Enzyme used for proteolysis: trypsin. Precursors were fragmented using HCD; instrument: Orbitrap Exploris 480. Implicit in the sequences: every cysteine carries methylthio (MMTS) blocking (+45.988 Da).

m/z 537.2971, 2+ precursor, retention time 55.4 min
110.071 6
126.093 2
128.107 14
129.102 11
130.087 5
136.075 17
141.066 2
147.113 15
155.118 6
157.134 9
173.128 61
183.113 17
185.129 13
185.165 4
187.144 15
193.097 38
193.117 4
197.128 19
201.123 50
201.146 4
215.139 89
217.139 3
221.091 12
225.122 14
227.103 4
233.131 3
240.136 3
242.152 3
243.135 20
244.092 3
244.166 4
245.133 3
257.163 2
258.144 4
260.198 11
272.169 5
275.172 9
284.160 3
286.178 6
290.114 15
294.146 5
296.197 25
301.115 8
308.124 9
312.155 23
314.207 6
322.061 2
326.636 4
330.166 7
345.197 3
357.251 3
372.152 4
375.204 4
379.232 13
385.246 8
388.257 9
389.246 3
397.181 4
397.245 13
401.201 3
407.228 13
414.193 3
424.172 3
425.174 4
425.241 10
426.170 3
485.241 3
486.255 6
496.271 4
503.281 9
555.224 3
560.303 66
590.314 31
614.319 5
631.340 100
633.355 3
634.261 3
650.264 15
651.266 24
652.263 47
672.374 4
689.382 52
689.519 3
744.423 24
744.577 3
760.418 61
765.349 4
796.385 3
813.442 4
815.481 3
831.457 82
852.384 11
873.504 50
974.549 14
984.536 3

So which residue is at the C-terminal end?
That is lysine (K).

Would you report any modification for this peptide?
None to report.

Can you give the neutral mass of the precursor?
1072.580 Da, the result of (m/z minus 1.00728) times 2.

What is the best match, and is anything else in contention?
ELSLAGNELK 99%

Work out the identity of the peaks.
129.102 is y1-H2O; 130.087 is y1-NH3; 147.113 is y1; 215.139 is a2; 225.122 is b2-H2O; 242.152 is int. LAG; 243.135 is b2; 260.198 is y2; 296.197 is int. LSL-H2O; 301.115 is int. GNE; 312.155 is b3-H2O; 314.207 is int. LSL; 330.166 is b3; 372.152 is int. AGNE; 385.246 is int. LSLA; 389.246 is y3; 407.228 is y8-H2O^2; 425.241 is b4-H2O; 486.255 is y4-NH3; 496.271 is b5-H2O; 503.281 is y4; 560.303 is y5; 614.319 is y6-NH3; 631.340 is y6; 744.423 is y7; 796.385 is b8-H2O; 813.442 is y8-H2O; 831.457 is y8

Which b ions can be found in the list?
b2 and b3.

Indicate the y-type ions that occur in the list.
y1, y2, y3, y4, y5, y6, y7 and y8.

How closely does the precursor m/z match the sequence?
Taking 537.2955 as the calculated m/z, the error equals +3.0 ppm.

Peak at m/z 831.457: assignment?
That peak, m/z 831.457, is y8: the last 8 residues (SLAGNELK), charge 1+.